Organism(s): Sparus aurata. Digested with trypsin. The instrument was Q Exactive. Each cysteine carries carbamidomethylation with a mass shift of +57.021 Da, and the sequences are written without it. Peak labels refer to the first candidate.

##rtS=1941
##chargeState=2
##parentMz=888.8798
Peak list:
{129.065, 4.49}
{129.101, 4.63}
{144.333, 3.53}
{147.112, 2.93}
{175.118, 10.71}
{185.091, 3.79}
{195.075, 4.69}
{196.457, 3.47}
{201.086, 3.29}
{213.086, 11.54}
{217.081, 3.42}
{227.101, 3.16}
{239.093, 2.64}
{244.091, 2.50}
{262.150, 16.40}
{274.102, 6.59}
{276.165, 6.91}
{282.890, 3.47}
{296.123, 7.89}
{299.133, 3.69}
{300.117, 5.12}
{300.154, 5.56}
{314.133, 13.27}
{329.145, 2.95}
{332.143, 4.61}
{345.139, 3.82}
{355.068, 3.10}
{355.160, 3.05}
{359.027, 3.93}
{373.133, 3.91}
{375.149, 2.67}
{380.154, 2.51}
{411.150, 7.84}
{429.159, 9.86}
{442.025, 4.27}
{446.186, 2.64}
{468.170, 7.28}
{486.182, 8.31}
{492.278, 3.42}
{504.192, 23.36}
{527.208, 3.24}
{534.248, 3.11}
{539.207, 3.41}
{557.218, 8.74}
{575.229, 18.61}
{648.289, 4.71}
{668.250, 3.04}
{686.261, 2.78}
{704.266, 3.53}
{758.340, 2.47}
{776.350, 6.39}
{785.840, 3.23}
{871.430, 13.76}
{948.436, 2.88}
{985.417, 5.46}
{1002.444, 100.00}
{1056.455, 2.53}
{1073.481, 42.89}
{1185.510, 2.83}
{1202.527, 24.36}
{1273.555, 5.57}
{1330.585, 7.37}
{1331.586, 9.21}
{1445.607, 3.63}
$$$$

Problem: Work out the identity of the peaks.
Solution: 175.12 = y1 +R, 276.17 = y2 +T, 534.25 = y4 +EE, 648.29 = y5 +N, 776.35 = y6 +Q, 1002.44 = y8 +PE, 1073.48 = y9 +A, 1202.53 = y10 +E, 1273.56 = y11 +A, 1330.59 = y12 +G, 1445.61 = y13 +D, 332.14 = b3 +(ac)-STT, 504.19 = b5 +DG, 575.23 = b6 +A, 704.27 = b7 +E, 758.34 = y6-H2O, 985.42 = y8-NH3, 1056.46 = y9-NH3, 213.09 = b2-H2O, 314.13 = b3-H2O, 429.16 = b4-H2O, 486.18 = b5-H2O, 557.22 = b6-H2O, 686.26 = b7-H2O, 129.07 = internal GA, 201.09 = internal AE, 217.08 = internal TD, 227.10 = internal PE, 244.09 = internal NE, 274.10 = internal TDG, 329.15 = internal GAEA, 345.14 = internal TDGA, 355.16 = internal PEQ, 373.13 = internal NEE, 375.15 = internal TTDG, 1331.59 = y12 M+1

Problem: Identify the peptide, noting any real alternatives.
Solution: (ac)-STTDGAEAPEQNEETR [firm]